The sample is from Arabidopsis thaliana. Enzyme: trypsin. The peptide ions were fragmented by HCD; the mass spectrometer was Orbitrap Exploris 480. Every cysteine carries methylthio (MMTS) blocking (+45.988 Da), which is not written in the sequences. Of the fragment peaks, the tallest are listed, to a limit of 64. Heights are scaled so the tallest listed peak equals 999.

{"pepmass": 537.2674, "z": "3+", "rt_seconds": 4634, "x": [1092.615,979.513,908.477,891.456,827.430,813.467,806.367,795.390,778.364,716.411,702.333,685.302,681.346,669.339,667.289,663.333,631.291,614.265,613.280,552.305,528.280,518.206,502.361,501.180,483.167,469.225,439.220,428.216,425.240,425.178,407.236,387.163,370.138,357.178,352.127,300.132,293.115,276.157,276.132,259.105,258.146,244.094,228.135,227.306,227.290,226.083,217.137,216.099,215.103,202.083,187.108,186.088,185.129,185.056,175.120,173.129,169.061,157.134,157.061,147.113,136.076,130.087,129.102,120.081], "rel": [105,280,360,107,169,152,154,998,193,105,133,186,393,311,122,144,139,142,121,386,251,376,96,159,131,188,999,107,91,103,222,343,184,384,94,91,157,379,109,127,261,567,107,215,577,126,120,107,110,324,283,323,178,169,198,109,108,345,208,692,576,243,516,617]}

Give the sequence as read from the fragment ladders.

Precursor m/z 537.2674 at 3+ works out to 1608.780 Da neutral mass.

Reading the y ions from the C-terminus, with water plus a proton (19.018) as the start:
y1 147.113: +128.095 = K
y2 276.157: +129.044 = E
y3 439.220: +163.063 = Y
y4 552.305: +113.085 = L/I
y5 681.346: +129.041 = E
y6 795.390: +114.044 = N
y7 908.477: +113.087 = L/I
y8 979.513: +71.036 = A
Between the last y ion and the whole peptide (MH+): 630.27 = a gap that this step does not resolve

Reading the b ions from the N-terminus, with a proton (1.007) as the start:
b2 202.083: +201.076 = a gap that could be N + S
b3 259.105: +57.022 = G
b4 387.163: +128.058 = Q
b5 518.206: +131.043 = M
b6 631.291: +113.085 = L/I
b7 702.333: +71.042 = A

Partial sequence: (201.076 Da)GQMLALNELYEK. L stands for leucine or isoleucine, which have the same mass.

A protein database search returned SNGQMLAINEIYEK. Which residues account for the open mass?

The gap of 201.076 is SN, calculated 201.075.
Calculated mass 1608.782 Da; observed 1608.780 Da.

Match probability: 0.99
Marked peaks:
* 147.113 = y1
* 276.157 = y2
* 439.220 = y3
* 552.305 = y4
* 681.346 = y5
* 795.390 = y6
* 908.477 = y7
* 979.513 = y8
* 202.083 = b2
* 259.105 = b3
* 387.163 = b4
* 518.206 = b5
* 631.291 = b6
* 702.333 = b7
* 129.102 = y1-18
* 130.087 = y1-17
* 258.146 = y2-18
* 663.333 = y5-18
* 778.364 = y6-17
* 891.456 = y7-17
* 185.056 = b2-17
* 370.138 = b4-17
* 501.180 = b5-17
* 613.280 = b6-18
* 614.265 = b6-17
* 685.302 = b7-17
* 157.134 = internal LA-28
* 185.129 = internal LA
* 186.088 = internal GQ
* 216.099 = internal NE-28
* 226.083 = internal NE-18
* 228.135 = internal IN
* 244.094 = internal NE
* 293.115 = internal YE
* 300.132 = internal NGQ
* 357.178 = internal INE
* 428.216 = internal AINE
* 136.076 = imm Y